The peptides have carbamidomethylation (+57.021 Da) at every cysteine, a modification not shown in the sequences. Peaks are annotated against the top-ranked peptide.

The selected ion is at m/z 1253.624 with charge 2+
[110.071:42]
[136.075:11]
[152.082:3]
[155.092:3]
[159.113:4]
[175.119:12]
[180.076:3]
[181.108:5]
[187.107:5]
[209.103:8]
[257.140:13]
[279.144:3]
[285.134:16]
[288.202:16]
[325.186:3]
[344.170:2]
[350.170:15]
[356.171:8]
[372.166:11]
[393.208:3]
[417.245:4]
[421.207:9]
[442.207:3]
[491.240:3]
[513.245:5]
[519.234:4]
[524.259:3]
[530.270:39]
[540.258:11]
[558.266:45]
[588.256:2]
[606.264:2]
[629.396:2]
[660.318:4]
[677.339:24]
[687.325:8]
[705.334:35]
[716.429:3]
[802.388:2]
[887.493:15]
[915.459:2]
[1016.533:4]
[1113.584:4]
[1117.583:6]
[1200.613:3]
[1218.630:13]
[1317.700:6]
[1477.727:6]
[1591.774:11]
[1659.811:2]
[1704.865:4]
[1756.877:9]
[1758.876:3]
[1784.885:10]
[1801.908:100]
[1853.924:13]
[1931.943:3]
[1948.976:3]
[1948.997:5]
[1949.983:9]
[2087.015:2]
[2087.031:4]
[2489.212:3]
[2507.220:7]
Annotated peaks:
mz,ion
110.071,imm. H
136.075,imm. Y
159.113,a(2)
175.119,y(1)
181.108,int. AH-CO
187.107,b(2)
209.103,int. AH
257.140,int. HF-CO
285.134,int. HF
288.202,y(2)
325.186,int. PIN
350.170,b(3)
356.171,int. AHF
372.166,int. YAH
417.245,y(3)
421.207,b(4)
519.234,int. YAHF
530.270,a(5)
540.258,b(5)-H2O
558.266,b(5)
629.396,y(5)
677.339,a(6)
687.325,b(6)-H2O
705.334,b(6)
716.429,y(6)
802.388,b(7)
887.493,y(8)
1016.533,y(9)
1117.583,y(10)
1200.613,y(11)-H2O
1218.630,y(11)
1317.700,y(12)
1477.727,y(13)
1591.774,y(14)
1704.865,y(15)
1784.885,y(16)-NH3
1801.908,y(16)
1931.943,y(17)-NH3
1948.976,y(17)
Proposed peptide: SVYAHFPINCVTTEGNSVIEIR
Certainty: almost certain, 99%
PTMs: only the fixed ones | Calculated mass: 2505.2322 Da | Intensity explained: 84% | Bonds covered: 18 of 21 | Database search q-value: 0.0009 | Protein's organism: Spodoptera frugiperda | Measured neutral mass: 2505.233 Da | Stretches of unproven order: S1-V2, G15-N16, V18-I19

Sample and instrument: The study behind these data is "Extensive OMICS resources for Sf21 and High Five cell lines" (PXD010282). The study's record names Spodoptera frugiperda and Trichoplusia ni. Sample conditions: strain: Sf21; material: cells; extract: tryptic peptides, high pH reversed-phase prefractionated; method: MaxQuant Andromeda peak list, HCD FTMS. The digestion used trypsin. The software merged each recognised isotope cluster into one peak at charge 1.